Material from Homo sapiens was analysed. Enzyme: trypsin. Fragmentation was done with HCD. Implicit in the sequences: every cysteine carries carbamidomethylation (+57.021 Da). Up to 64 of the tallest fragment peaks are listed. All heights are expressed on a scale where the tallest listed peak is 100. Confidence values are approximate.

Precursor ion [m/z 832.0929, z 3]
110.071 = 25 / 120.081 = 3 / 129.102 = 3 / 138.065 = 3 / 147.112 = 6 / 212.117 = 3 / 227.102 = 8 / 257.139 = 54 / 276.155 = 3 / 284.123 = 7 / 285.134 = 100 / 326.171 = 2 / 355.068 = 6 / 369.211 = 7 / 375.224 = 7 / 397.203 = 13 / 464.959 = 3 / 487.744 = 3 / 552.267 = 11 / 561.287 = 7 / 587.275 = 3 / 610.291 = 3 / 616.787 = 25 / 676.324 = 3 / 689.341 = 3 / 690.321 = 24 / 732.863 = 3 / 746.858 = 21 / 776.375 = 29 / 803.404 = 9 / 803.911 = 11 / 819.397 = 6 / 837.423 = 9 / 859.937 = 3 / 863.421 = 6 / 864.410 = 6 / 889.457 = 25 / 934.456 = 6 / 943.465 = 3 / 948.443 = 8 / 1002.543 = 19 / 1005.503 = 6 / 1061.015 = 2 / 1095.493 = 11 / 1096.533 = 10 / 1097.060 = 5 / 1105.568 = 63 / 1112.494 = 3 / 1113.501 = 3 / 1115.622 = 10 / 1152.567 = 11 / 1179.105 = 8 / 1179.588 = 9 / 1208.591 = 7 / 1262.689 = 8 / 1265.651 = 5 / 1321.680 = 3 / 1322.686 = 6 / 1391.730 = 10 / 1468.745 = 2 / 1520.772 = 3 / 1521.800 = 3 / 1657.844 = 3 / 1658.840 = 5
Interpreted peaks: 147.112 [y1], 276.155 [y2], 375.224 [y3], 561.287 [y5], 689.341 [y6], 776.375 [y7], 889.457 [y8], 1002.543 [y9], 1115.622 [y10], 1262.689 [y11], 1391.730 [y12], 1520.772 [y13], 1657.844 [y14], 1105.568 [y19++], 1179.105 [y20++], 285.134 [b2], 610.291 [b5], 837.423 [b7], 487.744 [b8++], 552.267 [b9++], 616.787 [b10++], 690.321 [b11++], 746.858 [b12++], 803.404 [b13++], 859.937 [b14++], 129.102 [y1-H2O], 1097.060 [y19-NH3++], 257.139 [a2], 227.102 [internal PE], 326.171 [internal PEV], 110.071 [imm(H)], 120.081 [imm(F)], 803.911 [b13++ iso1], 1658.840 [y14 iso1]
Possible peptides:
* HFPEVVQHEEFILLSQGEVEK (99%)
Chemical formula: C114H172N28O35
Calculated mass: 2493.2540 Da
Mass error: +1.2 ppm
Explained intensity: 76%
Protein: Kelch-like protein 12 (KLHL12, Q53G59)
Taxon: Homo sapiens
Neutral mass: 2493.257 Da